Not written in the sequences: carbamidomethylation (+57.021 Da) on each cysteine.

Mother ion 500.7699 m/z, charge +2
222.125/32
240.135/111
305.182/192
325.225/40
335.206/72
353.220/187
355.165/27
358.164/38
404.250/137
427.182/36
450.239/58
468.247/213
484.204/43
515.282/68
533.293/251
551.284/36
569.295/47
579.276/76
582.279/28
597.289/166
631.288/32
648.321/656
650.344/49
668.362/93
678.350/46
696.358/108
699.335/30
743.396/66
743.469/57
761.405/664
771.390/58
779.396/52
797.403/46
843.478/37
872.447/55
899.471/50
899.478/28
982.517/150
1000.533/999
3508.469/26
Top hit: (pyro)-QKLDEEKK - 99%
Mods: cyclisation to pyroglutamate on the N-terminus
Molecular formula: C43H73N11O16
Precursor error: +1.6 ppm
Observed mass: 999.525 Da
Residues whose order the peaks leave open: Q1-K2, E6-K8
Ion assignments: 404.250 y3, 533.293 y4, 648.321 y5, 761.405 y6, 240.135 b2, 353.220 b3, 468.247 b4, 597.289 b5, 515.282 y4-H2O, 631.288 y5-NH3, 743.396 y6-H2O, 222.125 b2-H2O, 335.206 b3-H2O, 450.239 b4-H2O, 579.276 b5-H2O, 325.225 a3, 569.295 a5, 1000.533 p, 358.164 int LDE

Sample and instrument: The sample comes from Adineta vaga. The sample: material: whole animal soluble protein extract. The digesting enzyme was trypsin. Instrument of acquisition: timsTOF Pro.